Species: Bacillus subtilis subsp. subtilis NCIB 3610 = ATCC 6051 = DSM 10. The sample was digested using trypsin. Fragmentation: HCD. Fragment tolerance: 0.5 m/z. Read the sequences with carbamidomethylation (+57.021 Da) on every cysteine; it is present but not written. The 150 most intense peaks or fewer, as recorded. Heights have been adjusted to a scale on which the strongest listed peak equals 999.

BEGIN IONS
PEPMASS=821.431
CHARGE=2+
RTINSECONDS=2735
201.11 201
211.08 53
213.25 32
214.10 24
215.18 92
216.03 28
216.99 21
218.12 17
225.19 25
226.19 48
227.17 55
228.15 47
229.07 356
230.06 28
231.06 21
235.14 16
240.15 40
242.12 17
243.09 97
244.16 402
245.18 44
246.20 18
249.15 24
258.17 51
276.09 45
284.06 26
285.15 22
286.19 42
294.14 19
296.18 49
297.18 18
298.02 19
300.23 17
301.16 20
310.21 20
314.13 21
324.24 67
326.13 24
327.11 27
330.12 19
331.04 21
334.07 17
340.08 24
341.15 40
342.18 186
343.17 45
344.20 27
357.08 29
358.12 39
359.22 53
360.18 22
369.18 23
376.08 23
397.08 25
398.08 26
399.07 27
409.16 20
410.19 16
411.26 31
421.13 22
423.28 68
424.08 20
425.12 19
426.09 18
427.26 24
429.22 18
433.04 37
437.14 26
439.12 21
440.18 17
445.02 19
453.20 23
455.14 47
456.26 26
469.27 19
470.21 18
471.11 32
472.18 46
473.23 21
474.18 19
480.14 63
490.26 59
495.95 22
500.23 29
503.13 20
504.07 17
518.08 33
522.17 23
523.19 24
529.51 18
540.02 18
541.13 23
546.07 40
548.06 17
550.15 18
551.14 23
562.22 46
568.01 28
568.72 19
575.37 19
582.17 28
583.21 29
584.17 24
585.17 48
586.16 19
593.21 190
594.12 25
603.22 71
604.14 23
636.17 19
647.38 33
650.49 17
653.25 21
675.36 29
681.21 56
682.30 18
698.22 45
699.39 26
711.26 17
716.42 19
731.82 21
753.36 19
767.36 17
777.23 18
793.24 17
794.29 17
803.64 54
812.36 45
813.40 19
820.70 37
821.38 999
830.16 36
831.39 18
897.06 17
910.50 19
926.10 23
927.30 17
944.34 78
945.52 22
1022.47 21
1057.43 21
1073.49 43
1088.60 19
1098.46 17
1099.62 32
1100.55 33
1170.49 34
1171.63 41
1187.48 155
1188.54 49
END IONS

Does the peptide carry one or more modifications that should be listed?
Modifications to report: none.

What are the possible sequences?
* EVILNENNILMDPK [high]

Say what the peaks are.
y2 (244.16); b2 (229.07); a2 (201.11); b3 (342.18); y10 (1187.48); y8 (944.34); y5 (603.22); b3-H2O (324.24); y4 (490.26); b6-NH3 (681.21); y2-NH3 (227.17); y3 (359.22); b2-H2O (211.08); y10 13C (1188.54); y2-H2O (226.19); b4 (455.14); y4-H2O (472.18); b6 (698.22); y9 (1073.49); y3-H2O (341.15); y10-NH3 (1170.49); a4 (427.26); y5 13C (604.14); y8 13C (945.52); b9-NH3 (1022.47); a3 (314.13); y6 (716.42); b6-NH3 13C (682.30)

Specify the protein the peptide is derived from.
Thymidylate kinase (tmk, P37537), residues 51 to 64.

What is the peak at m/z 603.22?
m/z: 603.22 | Ion: y5 | Description: the last 5 residues (LMDPK), charge 1+

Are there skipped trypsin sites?
None.